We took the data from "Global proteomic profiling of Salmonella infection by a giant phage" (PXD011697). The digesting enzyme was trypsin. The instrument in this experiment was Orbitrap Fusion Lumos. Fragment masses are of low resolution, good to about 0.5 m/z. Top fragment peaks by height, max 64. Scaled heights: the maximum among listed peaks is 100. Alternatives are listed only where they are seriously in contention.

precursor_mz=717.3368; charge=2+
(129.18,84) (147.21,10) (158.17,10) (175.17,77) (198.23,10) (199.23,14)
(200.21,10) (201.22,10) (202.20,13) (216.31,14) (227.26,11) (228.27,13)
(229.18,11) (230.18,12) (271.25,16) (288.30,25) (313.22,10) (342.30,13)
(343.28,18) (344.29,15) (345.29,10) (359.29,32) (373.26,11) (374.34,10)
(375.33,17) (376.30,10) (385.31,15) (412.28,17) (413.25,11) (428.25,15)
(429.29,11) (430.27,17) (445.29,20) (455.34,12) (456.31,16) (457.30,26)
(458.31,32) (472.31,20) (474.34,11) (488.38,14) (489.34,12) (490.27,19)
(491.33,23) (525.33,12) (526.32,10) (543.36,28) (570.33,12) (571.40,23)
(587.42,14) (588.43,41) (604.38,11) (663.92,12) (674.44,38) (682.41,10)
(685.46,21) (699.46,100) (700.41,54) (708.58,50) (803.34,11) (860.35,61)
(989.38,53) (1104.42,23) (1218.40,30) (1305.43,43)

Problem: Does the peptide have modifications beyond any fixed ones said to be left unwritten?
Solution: None.

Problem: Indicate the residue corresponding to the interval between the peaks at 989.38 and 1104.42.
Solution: The residue matching the gap of 115.04 is aspartate (D), residue mass 115.03.

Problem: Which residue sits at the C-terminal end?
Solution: Arginine, R.

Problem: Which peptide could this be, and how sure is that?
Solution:
1. KSNDEGEWEALR [confident, 99%]

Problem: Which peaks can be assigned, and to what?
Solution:
- y(1)-NH3, 158.17
- y(1), 175.17
- b(2)-H2O, 198.23
- b(2)-NH3, 199.23
- b(2), 216.31
- y(2)-NH3, 271.25
- y(2), 288.30
- b(3)-NH3, 313.22
- y(3), 359.29
- b(4)-NH3, 428.25
- b(4), 445.29
- y(4), 488.38
- y(5), 674.44
- precursor-H2O²⁺, 708.58
- y(6), 803.34
- y(7), 860.35
- y(8), 989.38
- y(9), 1104.42
- y(10), 1218.40
- y(11), 1305.43